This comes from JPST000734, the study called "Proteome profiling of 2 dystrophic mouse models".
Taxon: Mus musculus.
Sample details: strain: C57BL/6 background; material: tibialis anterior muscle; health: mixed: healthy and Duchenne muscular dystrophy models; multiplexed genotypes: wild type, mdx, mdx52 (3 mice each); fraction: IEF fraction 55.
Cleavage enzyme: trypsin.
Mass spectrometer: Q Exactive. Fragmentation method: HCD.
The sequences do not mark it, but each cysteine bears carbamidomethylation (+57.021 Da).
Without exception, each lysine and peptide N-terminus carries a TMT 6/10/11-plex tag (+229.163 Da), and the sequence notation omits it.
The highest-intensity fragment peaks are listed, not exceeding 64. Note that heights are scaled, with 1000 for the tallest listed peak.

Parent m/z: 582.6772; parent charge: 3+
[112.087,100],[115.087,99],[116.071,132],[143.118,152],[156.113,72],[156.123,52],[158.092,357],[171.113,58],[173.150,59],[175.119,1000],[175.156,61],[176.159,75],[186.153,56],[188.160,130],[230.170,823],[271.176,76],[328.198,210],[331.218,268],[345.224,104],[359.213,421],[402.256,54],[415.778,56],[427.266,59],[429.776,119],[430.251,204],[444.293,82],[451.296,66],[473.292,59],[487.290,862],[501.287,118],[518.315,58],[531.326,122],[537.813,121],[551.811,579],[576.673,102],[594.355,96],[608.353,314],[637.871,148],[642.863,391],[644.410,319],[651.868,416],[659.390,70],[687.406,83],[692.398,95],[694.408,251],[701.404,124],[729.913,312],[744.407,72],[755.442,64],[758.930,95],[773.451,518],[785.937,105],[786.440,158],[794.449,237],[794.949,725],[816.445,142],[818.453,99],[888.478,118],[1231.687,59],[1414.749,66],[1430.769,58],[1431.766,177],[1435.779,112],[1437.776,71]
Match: EAAKDELSVGLR - 0.99
Modifications: only the fixed ones
Backbone bonds with an ion: 11 of 11
From protein: Unconventional myosin-XVIIIa (Myo18a, A0A4Y5WWJ7)
Taxon: Mus musculus
Order not fixed by the main ion series: none
Labelled peaks: 175.119 y1+ | 345.224 y3+ | 444.293 y4+ | 531.326 y5+ | 644.410 y6+ | 773.451 y7+ | 888.478 y8+ | 694.408 y11++ | 359.213 b1+ | 430.251 b2+ | 501.287 b3+ | 429.776 b4++ | 487.290 b5++ | 551.811 b6++ | 608.353 b7++ | 651.868 b8++ | 701.404 b9++ | 729.913 b10++ | 158.092 y1-NH3+ | 271.176 y2-NH3+ | 328.198 y3-NH3+ | 427.266 y4-NH3+ | 755.442 y7-H2O+ | 642.863 b8-H2O++ | 692.398 b9-H2O++ | 331.218 a1+ | 402.256 a2+ | 473.292 a3+ | 576.673 precursor-H2O+++ | 143.118 int(GL-CO) | 171.113 int(GL) | 112.087 immonium R-NH3 | 230.170 cleaved tag